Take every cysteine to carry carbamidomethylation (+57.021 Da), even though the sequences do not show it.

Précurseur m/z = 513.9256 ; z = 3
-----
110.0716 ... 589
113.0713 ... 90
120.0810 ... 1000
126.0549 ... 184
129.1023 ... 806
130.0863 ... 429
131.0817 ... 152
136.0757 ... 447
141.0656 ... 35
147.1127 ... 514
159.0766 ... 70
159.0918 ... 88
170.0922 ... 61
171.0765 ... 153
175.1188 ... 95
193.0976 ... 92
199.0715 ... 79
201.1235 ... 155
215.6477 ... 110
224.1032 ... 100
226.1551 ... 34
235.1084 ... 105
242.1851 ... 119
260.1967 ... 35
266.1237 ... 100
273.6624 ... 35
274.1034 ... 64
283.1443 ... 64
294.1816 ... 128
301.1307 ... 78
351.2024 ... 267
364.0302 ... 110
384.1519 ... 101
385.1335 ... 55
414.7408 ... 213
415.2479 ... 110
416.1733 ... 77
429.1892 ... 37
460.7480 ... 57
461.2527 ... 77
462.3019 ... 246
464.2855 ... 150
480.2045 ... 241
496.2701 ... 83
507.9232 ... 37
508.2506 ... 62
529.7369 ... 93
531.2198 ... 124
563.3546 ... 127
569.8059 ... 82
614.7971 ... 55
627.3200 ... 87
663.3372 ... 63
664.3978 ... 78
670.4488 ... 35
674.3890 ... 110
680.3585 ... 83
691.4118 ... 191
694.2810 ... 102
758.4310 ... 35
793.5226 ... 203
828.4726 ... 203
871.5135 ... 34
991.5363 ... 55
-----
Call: QSADFYHQVLGFK 0.99
Formula: C72H102N18O20
Monoisotopic mass: 1538.7518 Da
Measured neutral mass: 1538.755 Da
Peak identities: 110.0716 = imm H; 120.0810 = imm F; 129.1023 = y1-H2O; 130.0863 = y1-NH3; 131.0817 = SA-CO internal; 136.0757 = imm Y; 141.0656 = SA-H2O internal; 147.1127 = y1; 159.0766 = SA internal; 199.0715 = b2-NH3; 266.1237 = HQ internal; 274.1034 = SAD internal; 294.1816 = y2; 301.1307 = YH internal; 351.2024 = y3; 384.1519 = b4-H2O; 385.1335 = b4-NH3; 414.7408 = y7++; 416.1733 = b7-H2O++; 429.1892 = YHQ internal; 464.2855 = y4; 480.2045 = b8-H2O++; 496.2701 = y8++; 507.9232 = prec-H2O+++; 508.2506 = prec-NH3+++; 529.7369 = b9-H2O++; 531.2198 = b5-H2O; 563.3546 = y5; 569.8059 = y9++; 627.3200 = y10++; 674.3890 = y6-NH3; 691.4118 = y6; 694.2810 = b6-H2O; 828.4726 = y7; 991.5363 = y8

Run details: The peptides result from digestion with trypsin. Instrument used: Q Exactive HF. Fragmentation used: HCD.